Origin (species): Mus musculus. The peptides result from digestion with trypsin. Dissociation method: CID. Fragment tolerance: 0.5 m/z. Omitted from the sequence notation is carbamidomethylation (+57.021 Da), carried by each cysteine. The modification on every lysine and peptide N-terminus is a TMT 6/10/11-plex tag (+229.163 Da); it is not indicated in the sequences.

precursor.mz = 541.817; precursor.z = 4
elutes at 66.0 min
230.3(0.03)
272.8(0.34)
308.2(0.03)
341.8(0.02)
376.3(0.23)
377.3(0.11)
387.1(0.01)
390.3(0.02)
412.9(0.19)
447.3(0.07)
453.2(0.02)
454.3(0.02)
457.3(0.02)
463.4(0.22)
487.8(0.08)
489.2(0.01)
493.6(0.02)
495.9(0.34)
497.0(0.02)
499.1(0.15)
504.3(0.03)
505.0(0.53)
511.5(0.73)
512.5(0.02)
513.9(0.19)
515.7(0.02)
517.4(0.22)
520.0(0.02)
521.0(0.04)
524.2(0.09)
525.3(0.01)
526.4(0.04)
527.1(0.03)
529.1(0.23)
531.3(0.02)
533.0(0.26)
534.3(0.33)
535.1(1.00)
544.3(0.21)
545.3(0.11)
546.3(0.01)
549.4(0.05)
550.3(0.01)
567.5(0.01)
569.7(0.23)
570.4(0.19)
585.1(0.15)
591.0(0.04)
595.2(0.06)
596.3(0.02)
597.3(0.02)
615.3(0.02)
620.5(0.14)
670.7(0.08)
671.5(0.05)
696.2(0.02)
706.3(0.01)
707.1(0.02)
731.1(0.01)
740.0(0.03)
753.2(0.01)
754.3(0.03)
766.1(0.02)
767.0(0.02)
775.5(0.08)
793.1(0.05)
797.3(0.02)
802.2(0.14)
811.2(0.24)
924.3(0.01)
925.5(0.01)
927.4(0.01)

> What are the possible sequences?
- AAAPAAAATTAAPAAAAAPAK 99%

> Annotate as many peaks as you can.
y3(2+)	272.8
y4(2+)	308.2
y1	376.3
b8(2+)	412.9
y2	447.3
b9(2+)	463.4
y9(2+)	499.1
b10-H2O(2+)	505.0
b10(2+)	513.9
y3-H2O	526.4
y10(2+)	534.3
y3	544.3
b11(2+)	549.4
y11(2+)	569.7
b12(2+)	585.1
y12(2+)	620.5
y13(2+)	670.7
b16(2+)	740.0
b17(2+)	775.5
b18-H2O(2+)	802.2
b18(2+)	811.2

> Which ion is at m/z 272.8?
The ion observed at m/z 272.8 is y3(2+). It represents the last 3 residues (PAK), charge 2+.

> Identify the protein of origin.
Large ribosomal subunit protein uL10 (Rplp0, P14869), residues 277 to 297.

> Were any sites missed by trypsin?
None present.

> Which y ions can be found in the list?
y1, y2, y3, y4, y9, y10, y11, y12 and y13.